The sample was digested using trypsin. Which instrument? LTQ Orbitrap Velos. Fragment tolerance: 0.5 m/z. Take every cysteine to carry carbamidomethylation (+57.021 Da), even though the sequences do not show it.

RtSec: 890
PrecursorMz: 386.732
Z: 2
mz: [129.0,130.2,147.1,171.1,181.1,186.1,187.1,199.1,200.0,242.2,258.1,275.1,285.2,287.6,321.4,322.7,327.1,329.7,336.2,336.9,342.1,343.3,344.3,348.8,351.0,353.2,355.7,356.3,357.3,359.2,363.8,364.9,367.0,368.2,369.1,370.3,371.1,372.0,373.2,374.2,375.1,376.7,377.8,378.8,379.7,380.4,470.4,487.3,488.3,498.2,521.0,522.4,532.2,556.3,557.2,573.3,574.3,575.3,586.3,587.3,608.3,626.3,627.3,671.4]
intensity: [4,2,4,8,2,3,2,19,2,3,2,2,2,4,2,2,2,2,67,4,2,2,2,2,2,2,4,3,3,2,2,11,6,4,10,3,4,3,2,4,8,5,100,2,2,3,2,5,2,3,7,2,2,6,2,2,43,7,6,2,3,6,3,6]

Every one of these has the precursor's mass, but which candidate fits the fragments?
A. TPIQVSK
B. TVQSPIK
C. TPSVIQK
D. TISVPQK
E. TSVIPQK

Option C. b and y ions that find a matching peak: 7 for A, 5 for B, 10 for C, 7 for D and 7 for E.

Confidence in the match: probable, 95%
Peak annotations: y1-H2O = 129.0, y1 = 147.1, a2 = 171.1, b2 = 199.1, y2 = 275.1, y6²⁺ = 336.2, parent-H2O²⁺ = 377.8, y4 = 487.3, y4 13C = 488.3, b5 = 498.2, y5-H2O = 556.3, y5 = 574.3, y5 13C = 575.3, b6-H2O = 608.3, b6 = 626.3, b6 13C = 627.3, y6 = 671.4